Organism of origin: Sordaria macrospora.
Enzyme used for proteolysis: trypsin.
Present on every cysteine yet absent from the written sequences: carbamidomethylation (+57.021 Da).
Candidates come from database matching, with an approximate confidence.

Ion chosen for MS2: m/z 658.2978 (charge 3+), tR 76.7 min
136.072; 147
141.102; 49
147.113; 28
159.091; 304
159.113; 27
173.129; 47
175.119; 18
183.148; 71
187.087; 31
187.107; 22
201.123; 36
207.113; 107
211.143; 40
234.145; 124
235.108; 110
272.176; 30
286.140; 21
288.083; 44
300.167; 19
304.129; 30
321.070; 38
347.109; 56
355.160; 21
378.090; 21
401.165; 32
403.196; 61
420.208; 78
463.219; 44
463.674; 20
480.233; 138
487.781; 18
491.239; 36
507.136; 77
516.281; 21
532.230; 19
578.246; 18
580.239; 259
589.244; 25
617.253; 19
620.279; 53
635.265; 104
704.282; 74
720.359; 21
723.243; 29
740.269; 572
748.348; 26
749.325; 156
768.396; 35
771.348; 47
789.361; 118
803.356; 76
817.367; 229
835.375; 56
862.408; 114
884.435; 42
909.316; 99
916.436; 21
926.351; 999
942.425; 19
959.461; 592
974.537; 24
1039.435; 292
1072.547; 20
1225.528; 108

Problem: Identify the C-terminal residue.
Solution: Lysine (K).

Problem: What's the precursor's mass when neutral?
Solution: 1971.872 Da, which is the difference m/z − 1.00728 multiplied by 3.

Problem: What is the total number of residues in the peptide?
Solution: Peptide length = 17 residues.

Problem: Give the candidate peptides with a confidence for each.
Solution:
* YALDN[Deamidated]GISVIWCCGESK - 0.99

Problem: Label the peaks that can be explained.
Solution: y1+ = 147.11, immonium W = 159.09, internal SV-CO = 159.11, internal IS-CO = 173.13, internal SV = 187.11, internal IS = 201.12, a2+ = 207.11, y2+ = 234.15, b2+ = 235.11, internal N[Deamidated]GI = 286.14, internal DN[Deamidated]G = 288.08, internal CC = 321.07, internal CCG = 378.09, internal LDN[Deamidated]G = 401.17, y4+ = 420.21, b4+ = 463.22, y7++ = 463.67, internal CCGE = 507.14, b5+ = 578.25, y5+ = 580.24, b6-H2O+ = 617.25, b6+ = 635.27, a7+ = 720.36, y6-NH3+ = 723.24, y6+ = 740.27, b7+ = 748.35, b8-H2O+ = 817.37, b8+ = 835.38, y7-NH3+ = 909.32, b9-H2O+ = 916.44, y7+ = 926.35, y8+ = 1039.44, y10+ = 1225.53

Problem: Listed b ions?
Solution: b2, b4, b5, b6, b7 and b8.